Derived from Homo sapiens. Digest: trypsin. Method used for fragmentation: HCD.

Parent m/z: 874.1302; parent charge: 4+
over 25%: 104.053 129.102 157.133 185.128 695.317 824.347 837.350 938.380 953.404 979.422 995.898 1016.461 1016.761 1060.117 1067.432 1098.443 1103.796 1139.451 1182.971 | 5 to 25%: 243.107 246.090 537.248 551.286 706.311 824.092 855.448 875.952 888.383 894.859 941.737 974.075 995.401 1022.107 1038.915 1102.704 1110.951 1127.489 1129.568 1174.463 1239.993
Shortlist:
1. LAMNQNTDKISGSGSNSDMMENSKEEGTSSSEK | almost certain
Modifications: none
Elemental formula: C135H225N41O61S3
Calculated monoisotopic mass: 3492.4927 Da
Precursor error: -0.3 ppm
Explained intensity: 81%
Backbone bonds with an ion: 20 of 32
From protein: Transcriptional regulator ATRX (ATRX, P46100)
Position in protein: 38-70
Organism: Homo sapiens
Neutral mass: 3492.492 Da
Residues the ladder does not order: N6-D8, K9-I10, E21-K24, G27-T28, S29-K33
Assignments:
| m/z | ion |
|---|---|
| 104.053 | imm(M) |
| 129.102 | y1-H2O |
| 157.133 | a2 |
| 185.128 | b2 |
| 243.107 | int(NQ) |
| 246.090 | int(MN) |
| 537.248 | y5 |
| 695.317 | y7 |
| 706.311 | y13 2+ |
| 824.347 | y8 |
| 837.350 | y15 2+ |
| 888.383 | b8 |
| 894.859 | y16 2+ |
| 938.380 | y17 2+ |
| 953.404 | y9 |
| 979.422 | y28 3+ |
| 995.401 | y18 2+ |
| 995.898 | y18 2+ M+1 |
| 1022.107 | y29 3+ |
| 1038.915 | y19 2+ |
| 1060.117 | y30 3+ |
| 1067.432 | y20 2+ |
| 1103.796 | y31 3+ |
| 1110.951 | y21 2+ |
| 1127.489 | y32 3+ |
| 1129.568 | b10 |
| 1139.451 | y22 2+ |
| 1174.463 | y23-NH3 2+ |
| 1182.971 | y23 2+ |